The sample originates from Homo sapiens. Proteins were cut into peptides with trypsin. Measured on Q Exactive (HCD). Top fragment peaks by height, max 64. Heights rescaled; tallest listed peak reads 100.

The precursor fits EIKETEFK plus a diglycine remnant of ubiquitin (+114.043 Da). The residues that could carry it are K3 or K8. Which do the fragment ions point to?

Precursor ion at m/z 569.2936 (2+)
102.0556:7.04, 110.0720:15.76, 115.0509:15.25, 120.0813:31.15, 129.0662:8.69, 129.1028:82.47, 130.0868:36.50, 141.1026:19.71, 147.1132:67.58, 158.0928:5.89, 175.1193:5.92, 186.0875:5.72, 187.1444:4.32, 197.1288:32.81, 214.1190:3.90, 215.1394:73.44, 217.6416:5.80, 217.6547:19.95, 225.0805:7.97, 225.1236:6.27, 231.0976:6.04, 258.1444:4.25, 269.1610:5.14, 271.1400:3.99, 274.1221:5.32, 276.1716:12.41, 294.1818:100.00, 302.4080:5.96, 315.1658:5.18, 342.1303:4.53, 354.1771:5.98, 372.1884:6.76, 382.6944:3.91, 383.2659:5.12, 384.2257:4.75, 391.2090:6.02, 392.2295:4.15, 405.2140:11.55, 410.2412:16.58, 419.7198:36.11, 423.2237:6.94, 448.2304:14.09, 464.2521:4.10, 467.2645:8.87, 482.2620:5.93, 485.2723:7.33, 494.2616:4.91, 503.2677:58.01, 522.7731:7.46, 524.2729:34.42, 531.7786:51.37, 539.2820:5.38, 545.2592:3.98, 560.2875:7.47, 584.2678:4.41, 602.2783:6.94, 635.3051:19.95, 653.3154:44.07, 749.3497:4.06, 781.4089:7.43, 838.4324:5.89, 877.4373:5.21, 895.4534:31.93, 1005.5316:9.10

A modification at K3 accounts for y1 at 147.1132, y2 at 294.1818 and y5 at 653.3154, whereas one at K8 does not. Site: K3. Peptide: EIK[GG]ETEFK.

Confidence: confident
Marked peaks: 294.1818 y2; 129.1028 y1-18; 215.1394 a2; 147.1132 y1; 653.3154 y5; 130.0868 y1-17; 524.2729 y4; 895.4534 y6; 120.0813 Imm-F; 635.3051 y5-18; 448.2304 y6^2; 276.1716 y2-18; 405.2140 y3-18; 467.2645 b3-18; 560.2875 parent-18^2; 485.2723 b3; 102.0556 a1; 423.2237 y3; 602.2783 internal-K[GG]ETE; 372.1884 internal-K[GG]E; 225.1236 b2-18; 231.0976 internal-ET; 354.1771 internal-K[GG]E-18; 877.4373 y6-18